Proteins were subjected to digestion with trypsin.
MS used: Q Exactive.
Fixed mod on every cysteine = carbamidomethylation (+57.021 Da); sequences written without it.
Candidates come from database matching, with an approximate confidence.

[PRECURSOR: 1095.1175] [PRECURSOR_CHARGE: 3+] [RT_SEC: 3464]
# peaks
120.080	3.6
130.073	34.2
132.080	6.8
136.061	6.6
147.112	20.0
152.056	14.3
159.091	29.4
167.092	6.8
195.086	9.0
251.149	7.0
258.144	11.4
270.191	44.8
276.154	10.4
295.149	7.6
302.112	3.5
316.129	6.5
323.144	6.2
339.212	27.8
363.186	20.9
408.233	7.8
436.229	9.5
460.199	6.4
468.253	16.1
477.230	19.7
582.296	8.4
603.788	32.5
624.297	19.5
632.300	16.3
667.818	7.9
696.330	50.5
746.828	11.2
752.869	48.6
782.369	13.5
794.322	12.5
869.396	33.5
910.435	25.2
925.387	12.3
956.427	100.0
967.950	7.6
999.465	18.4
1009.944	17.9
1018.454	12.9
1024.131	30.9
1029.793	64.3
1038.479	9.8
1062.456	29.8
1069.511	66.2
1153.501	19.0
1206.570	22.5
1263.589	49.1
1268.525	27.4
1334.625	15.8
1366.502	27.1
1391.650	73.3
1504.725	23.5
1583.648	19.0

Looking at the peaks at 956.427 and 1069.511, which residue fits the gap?
The spacing of 113.084 matches leucine or isoleucine (L/I), whose residue mass is 113.084.

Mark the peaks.
mz,ion
147.112,y1 +K
276.154,y2 +E
363.186,y3 +S
477.230,y4 +N
624.297,y5 +F
782.369,y7 +SA
869.396,y8 +S
956.427,y9 +S
1069.511,y10 +L
1206.570,y11 +H
603.788,y11++
1263.589,y12 +G
632.300,y12++
1334.625,y13 +A
667.818,y13++
1391.650,y14 +G
696.330,y14++
1504.725,y15 +I
752.869,y15++
910.435,y17++ +WE
967.950,y18++ +D
270.191,b2 +RL
794.322,b6
258.144,y2-H2O
460.199,y4-NH3
339.212,b3-H3PO4
468.253,b4-H3PO4
582.296,b5-H3PO4
1366.502,b11-H3PO4
1062.456,precursor-H3PO4+++
167.092,internal-GH-CO
195.086,internal-GH
251.149,internal-HL
302.112,internal-DW
316.129,internal-WE
323.144,internal-GAGH
120.080,Imm-F
159.091,Imm-W

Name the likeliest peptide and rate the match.
RLS[Phospho]ENNCS[Phospho]LDDWEIGAGHLSSSAFNSEK (very strong)

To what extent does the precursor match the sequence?
Referenced to the computed m/z of 1095.1181, the error is -0.6 ppm.